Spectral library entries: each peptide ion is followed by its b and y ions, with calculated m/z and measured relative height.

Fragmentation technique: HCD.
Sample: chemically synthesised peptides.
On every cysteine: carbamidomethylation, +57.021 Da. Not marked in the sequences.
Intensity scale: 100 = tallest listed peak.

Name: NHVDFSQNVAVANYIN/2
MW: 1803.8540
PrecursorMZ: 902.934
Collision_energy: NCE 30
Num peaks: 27
133.061 25 y1
246.145 54 y2
252.109 44 b2
351.178 32 b3
409.208 12 y3
466.204 20 b4
471.707 34 b8 2+
521.241 80 b9 2+
523.251 5 y4
556.760 100 b10 2+
594.288 7 y5
606.294 47 b11 2+
613.273 23 b5
641.812 16 b12 2+
693.357 4 y6
698.834 7 b13 2+
700.305 11 b6
764.394 3 y7
780.365 62 b14 2+
828.363 18 b7
942.406 43 b8
1041.475 62 b9
1112.512 74 b10
1211.580 49 b11
1282.617 24 b12
1396.660 17 b13
1559.724 8 b14

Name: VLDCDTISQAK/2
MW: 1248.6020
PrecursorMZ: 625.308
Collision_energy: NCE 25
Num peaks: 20
147.113 5 y1
213.160 51 b2
218.150 8 y2
328.187 16 b3
346.208 5 y3
433.241 26 y4
461.719 7 y8 2+
488.217 3 b4
519.232 13 y9 2+
546.325 8 y5
575.774 25 y10 2+
603.244 4 b5
647.372 13 y6
704.292 3 b6
762.399 19 y7
817.376 2 b7
904.408 1 b8
922.430 24 y8
1037.457 100 y9
1150.541 9 y10

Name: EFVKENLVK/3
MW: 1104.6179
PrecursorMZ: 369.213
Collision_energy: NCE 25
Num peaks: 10
147.113 37 y1
180.136 4 y3 2+
246.181 27 y2
277.118 1 b2
359.265 12 y3
365.727 100 y6 2+
415.261 81 y7 2+
473.308 9 y4
488.795 9 y8 2+
602.351 35 y5

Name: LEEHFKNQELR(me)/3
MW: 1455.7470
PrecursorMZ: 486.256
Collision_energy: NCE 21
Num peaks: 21
189.135 3 y1
243.134 28 b2
302.219 9 y2
337.185 8 y5 2+
372.177 4 b3
392.703 5 b6 2+
401.233 7 y6 2+
431.261 9 y3
449.725 7 b7 2+
474.767 28 y7 2+
509.235 7 b4
513.754 5 b8 2+
543.296 38 y8 2+
559.320 6 y4
578.275 9 b9 2+
607.817 100 y9 2+
656.304 5 b5
672.339 48 y10 2+
673.363 8 y5
784.399 5 b6
948.526 2 y7

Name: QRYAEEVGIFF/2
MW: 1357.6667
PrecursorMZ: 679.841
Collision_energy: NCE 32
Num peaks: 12
166.086 64 y1
313.155 74 y2
389.180 4 b6 2+
438.714 4 b7 2+
448.230 7 b3
467.225 11 b8 2+
648.310 10 b5
777.353 23 b6
876.421 13 b7
933.442 100 b8
1046.526 80 b9
1193.595 14 b10

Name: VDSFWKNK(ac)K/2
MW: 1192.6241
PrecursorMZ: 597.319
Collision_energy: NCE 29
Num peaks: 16
147.113 40 y1
215.103 28 b2
302.135 25 b3
317.218 37 y2
373.221 5 y5 2+
431.261 21 y3
446.756 16 y6 2+
490.272 100 y7 2+
547.785 45 y8 2+
559.356 36 y4
745.436 73 y5
877.420 11 b7
892.504 16 y6
979.536 21 y7
1047.526 11 b8
1094.563 14 y8